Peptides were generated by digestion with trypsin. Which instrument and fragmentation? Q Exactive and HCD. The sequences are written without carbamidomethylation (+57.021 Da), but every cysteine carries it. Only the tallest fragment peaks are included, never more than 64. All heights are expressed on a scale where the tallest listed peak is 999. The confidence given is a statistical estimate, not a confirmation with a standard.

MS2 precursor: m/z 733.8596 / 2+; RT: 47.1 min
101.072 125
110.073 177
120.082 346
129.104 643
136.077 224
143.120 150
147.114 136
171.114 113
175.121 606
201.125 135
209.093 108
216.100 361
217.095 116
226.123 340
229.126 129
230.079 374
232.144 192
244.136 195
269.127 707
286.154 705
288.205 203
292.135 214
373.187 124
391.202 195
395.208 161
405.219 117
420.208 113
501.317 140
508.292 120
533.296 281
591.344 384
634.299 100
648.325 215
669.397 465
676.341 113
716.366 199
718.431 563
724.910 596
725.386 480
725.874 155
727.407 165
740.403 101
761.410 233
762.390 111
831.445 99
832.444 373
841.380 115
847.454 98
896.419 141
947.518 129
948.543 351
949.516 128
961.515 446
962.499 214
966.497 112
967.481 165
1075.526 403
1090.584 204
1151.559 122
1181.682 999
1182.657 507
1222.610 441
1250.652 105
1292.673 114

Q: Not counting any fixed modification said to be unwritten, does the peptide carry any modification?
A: Modifications to report: none.

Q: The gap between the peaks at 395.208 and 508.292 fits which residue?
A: They sit 113.084 apart, and that matches leucine or isoleucine (L/I) (residue mass 113.084).

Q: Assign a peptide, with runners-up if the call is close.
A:
1. DNFENEPILYGR [confident]

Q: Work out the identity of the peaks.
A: 175.121 is y1+ | 232.144 is y2+ | 395.208 is y3+ | 508.292 is y4+ | 718.431 is y6+ | 961.515 is y8+ | 676.341 is y11++ | 230.079 is b2+ | 120.082 is imm(F) | 136.077 is imm(Y)

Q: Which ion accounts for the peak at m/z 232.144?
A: m/z: 232.144 | Ion: y2+ | Description: the last 2 residues (GR), charge 1+

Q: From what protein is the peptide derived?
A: DNA dC->dU-editing enzyme APOBEC-3D (APOBEC3D, Q96AK3), residues 19 to 30; it is shared, with other genes numbering 1.